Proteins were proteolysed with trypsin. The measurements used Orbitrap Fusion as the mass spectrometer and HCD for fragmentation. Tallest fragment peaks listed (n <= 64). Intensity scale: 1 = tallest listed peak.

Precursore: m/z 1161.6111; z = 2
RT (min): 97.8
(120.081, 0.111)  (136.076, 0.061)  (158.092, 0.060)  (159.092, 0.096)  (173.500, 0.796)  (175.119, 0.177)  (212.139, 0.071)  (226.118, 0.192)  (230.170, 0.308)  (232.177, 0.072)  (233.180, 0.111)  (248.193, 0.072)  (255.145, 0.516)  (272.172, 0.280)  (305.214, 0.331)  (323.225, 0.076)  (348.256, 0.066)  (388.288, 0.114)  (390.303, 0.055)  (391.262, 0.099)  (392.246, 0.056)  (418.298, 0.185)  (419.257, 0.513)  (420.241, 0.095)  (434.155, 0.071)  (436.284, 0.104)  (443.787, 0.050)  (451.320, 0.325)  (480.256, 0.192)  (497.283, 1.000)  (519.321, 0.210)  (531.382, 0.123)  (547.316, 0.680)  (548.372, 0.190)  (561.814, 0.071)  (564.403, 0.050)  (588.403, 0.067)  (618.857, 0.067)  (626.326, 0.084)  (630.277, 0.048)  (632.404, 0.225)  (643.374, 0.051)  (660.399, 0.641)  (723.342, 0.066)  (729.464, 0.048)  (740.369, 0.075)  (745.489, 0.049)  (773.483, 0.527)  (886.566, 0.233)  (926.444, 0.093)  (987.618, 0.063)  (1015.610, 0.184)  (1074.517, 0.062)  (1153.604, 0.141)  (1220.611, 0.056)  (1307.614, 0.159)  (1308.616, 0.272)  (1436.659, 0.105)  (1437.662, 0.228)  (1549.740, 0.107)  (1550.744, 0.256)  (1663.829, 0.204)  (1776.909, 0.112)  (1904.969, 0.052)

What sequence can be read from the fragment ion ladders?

Precursor neutral mass is 2321.208 Da (m/z 1161.6111, charge state 2+).

We read the y series from the C-terminus, starting from water plus a proton (19.018):
y1 175.119: +156.101 = R
y2 272.172: +97.053 = P
y4 497.283: +225.111 = maybe P + Q; order not shown
y5 626.326: +129.043 = E
y6 740.369: +114.043 = N
y7 926.444: +186.075 = W
y(n) 1307.614: +381.170 = a stretch of undetermined residues
y(n) 1436.659: +129.045 = E
y(n) 1549.740: +113.081 = L/I
The last y ion falls 772.47 short of MH+, which corresponds to a stretch of undetermined residues

b series from the N-terminal end, starting value H+ (1.007):
b1 419.257: +418.250 = N with the terminal +304.21
b2 547.316: +128.059 = Q
b3 660.399: +113.083 = L/I
b4 773.483: +113.084 = L/I
b5 886.566: +113.083 = L/I
b6 1015.610: +129.044 = E

The steps fix (+304.21)-NQLLLE[381.170 Da]WNE[225.111 Da]PR, where a mass stands for residues that they leave open. Any L could be I.

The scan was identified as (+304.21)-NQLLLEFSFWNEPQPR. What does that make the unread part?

381.170 Da is FSF, whose residues add up to 381.169.
225.111 Da is PQ, whose residues add up to 225.111.
Calculated mass 2321.213 Da; observed 2321.208 Da.

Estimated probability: 99%
Explained peaks:
* 120.081 = imm(F)
* 158.092 = y(1)-NH3
* 159.092 = imm(W)
* 175.119 = y(1)
* 226.118 = int(PQ)
* 255.145 = y(2)-NH3
* 272.172 = y(2)
* 305.214 = intact tag
* 391.262 = a(1)
* 419.257 = b(1)
* 480.256 = y(4)-NH3
* 497.283 = y(4)
* 519.321 = a(2)
* 547.316 = b(2)
* 626.326 = y(5)
* 632.404 = a(3)
* 643.374 = b(3)-NH3
* 660.399 = b(3)
* 723.342 = y(6)-NH3
* 740.369 = y(6)
* 745.489 = a(4)
* 773.483 = b(4)
* 886.566 = b(5)
* 926.444 = y(7)
* 987.618 = a(6)
* 1015.610 = b(6)
* 1307.614 = y(10)
* 1436.659 = y(11)
* 1549.740 = y(12)
* 1904.969 = b(13)-H2O